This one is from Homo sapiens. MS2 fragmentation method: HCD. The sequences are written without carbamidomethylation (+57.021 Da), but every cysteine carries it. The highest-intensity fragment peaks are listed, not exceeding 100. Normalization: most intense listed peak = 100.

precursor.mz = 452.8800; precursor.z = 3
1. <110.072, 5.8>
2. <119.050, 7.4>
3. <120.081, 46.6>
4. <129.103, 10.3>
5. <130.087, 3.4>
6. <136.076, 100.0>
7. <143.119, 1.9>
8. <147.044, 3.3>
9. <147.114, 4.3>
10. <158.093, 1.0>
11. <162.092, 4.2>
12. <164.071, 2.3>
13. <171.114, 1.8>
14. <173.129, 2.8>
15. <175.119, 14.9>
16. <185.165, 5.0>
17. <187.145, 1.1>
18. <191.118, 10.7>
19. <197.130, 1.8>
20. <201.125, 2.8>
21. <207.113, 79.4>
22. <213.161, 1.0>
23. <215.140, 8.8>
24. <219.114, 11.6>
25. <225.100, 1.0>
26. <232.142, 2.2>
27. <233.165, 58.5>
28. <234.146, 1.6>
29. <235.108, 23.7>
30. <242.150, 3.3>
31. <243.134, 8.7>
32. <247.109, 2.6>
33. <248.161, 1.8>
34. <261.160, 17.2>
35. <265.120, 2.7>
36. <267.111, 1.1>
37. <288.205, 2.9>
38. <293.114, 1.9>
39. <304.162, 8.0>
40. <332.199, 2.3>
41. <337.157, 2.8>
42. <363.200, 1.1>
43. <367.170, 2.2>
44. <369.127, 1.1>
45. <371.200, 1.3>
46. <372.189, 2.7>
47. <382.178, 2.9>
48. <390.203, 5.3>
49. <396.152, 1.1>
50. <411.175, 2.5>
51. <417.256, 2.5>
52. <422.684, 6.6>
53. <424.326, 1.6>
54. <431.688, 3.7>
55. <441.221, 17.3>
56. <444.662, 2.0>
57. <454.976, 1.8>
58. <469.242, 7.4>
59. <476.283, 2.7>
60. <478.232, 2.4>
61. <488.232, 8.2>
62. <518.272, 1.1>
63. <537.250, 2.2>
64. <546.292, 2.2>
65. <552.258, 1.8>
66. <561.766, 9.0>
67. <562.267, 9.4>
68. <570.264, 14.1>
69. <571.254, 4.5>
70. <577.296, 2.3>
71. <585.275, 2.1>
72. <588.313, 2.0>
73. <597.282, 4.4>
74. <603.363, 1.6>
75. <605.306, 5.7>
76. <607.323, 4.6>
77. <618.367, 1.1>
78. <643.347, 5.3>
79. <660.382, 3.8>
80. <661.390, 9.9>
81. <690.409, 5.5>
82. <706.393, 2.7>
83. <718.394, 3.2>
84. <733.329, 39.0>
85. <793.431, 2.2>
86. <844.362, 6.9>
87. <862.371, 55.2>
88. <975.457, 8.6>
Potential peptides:
  YAFIEYEHER 99%
Theoretical neutral mass: 1355.6146 Da
Source protein: U1 small nuclear ribonucleoprotein 70 kDa (SNRNP70, P08621)
Organism: Homo sapiens
Peaks accounted for:
  110.072 immonium H
  120.081 immonium F
  136.076 immonium Y
  158.093 y1-NH3
  175.119 y1
  191.118 int(AF-CO)
  207.113 a2
  215.140 int(IE-CO)
  219.114 int(AF)
  233.165 int(FI-CO)
  235.108 b2
  243.134 int(IE)
  261.160 int(FI)
  265.120 int(EY-CO)
  267.111 int(EH)
  293.114 int(EY)
  304.162 y2
  332.199 int(AFI)
  367.170 y5++
  382.178 b3
  390.203 int(FIE)
  396.152 int(EHE)
  422.684 y6-H2O++
  431.688 y6++
  441.221 y3
  488.232 y7++
  552.258 y4-H2O
  561.766 y8++
  562.267 y8++ 13C
  570.264 y4
  597.282 y9++
  733.329 y5
  844.362 y6-H2O
  862.371 y6
  975.457 y7